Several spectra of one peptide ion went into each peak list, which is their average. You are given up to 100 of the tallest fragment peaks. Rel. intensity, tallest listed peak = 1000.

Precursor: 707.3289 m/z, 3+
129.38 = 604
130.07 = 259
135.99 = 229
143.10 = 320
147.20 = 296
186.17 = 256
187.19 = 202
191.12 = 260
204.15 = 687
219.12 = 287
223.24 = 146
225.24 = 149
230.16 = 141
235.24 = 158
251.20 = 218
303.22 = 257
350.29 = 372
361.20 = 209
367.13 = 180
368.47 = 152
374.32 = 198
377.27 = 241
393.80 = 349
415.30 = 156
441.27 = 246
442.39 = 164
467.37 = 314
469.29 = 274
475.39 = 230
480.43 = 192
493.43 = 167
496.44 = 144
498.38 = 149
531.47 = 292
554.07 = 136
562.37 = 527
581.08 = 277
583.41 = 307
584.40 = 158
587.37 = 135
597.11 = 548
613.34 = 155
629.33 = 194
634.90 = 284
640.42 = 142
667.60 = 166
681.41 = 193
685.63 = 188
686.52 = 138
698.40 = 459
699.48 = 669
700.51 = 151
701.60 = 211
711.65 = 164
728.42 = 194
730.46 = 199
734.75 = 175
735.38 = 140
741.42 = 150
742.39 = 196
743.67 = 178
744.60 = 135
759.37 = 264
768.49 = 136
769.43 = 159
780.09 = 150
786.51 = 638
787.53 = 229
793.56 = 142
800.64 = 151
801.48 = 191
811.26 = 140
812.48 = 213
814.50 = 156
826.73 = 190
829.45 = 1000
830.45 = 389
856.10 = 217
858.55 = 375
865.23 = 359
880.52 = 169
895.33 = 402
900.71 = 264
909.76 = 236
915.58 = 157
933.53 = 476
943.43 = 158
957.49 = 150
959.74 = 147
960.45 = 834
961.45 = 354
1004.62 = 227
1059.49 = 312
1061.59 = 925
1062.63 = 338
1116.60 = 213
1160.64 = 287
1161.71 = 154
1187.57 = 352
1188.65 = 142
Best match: SMLHNDMMVGAFSHSTAVGK [near certain, 99%]
Modified residues: none | Explained intensity: 61% | Order taken from the database: S1-M2
Annotation: 147.20 = y1, 186.17 = y2-H2O, 191.12 = a2, 204.15 = y2, 219.12 = b2, 235.24 = b4++, 303.22 = y3, 374.32 = y4, 393.80 = y8++, 415.30 = b7++, 441.27 = a4, 467.37 = y9++, 469.29 = b4, 475.39 = y5, 531.47 = y11++, 562.37 = y6, 581.08 = y12++, 583.41 = b5, 584.40 = b5 iso1, 597.11 = y17+++, 681.41 = y7-H2O or b6-NH3, 698.40 = b6, 699.48 = y7, 700.51 = y7 iso1, 701.60 = precursor-H2O+++, 768.49 = y8-H2O, 769.43 = y15++ or y8-NH3, 780.09 = b14++, 786.51 = y8, 787.53 = y8 iso1, 826.73 = y16++, 829.45 = b7, 830.45 = b7 iso1, 895.33 = y17++, 909.76 = b17++, 915.58 = y9-H2O, 933.53 = y9, 943.43 = b8-NH3, 960.45 = b8, 961.45 = b8 iso1, 1004.62 = y10, 1059.49 = b9, 1061.59 = y11, 1062.63 = y11 iso1, 1116.60 = b10, 1160.64 = y12, 1161.71 = y12 iso1, 1187.57 = b11, 1188.65 = b11 iso1

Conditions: Sample species: Zea mays. Fragmentation technique: HCD. Expect fragment mass errors of up to 0.5 m/z.